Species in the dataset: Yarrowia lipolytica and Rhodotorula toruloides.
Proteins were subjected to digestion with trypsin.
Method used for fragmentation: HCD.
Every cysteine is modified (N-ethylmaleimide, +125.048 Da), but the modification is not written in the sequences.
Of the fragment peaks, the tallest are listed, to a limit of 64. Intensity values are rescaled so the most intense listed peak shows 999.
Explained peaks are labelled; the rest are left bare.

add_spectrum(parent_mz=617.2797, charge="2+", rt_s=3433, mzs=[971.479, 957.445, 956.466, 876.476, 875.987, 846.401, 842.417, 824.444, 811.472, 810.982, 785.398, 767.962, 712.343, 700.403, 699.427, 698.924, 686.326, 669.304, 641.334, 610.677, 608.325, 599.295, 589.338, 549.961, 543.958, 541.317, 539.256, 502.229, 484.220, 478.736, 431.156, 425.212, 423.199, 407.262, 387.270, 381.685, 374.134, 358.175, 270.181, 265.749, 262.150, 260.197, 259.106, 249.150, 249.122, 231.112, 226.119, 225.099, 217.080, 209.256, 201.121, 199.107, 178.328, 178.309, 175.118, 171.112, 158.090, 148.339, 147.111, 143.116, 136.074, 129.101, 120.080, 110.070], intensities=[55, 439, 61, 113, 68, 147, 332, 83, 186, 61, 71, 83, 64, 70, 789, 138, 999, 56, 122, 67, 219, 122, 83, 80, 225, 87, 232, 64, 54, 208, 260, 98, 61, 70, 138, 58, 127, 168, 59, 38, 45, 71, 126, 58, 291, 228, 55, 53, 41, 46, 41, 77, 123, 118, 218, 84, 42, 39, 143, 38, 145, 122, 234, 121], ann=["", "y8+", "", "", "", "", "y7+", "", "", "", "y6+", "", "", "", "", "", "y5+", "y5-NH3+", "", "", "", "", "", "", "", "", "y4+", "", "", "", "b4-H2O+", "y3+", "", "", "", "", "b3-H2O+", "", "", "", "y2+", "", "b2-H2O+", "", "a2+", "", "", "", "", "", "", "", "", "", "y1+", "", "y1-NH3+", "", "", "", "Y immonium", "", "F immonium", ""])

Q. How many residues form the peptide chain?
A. 10 residues in total.

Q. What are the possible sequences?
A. EFDGVFNYSR [99%]

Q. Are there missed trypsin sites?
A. The peptide contains none.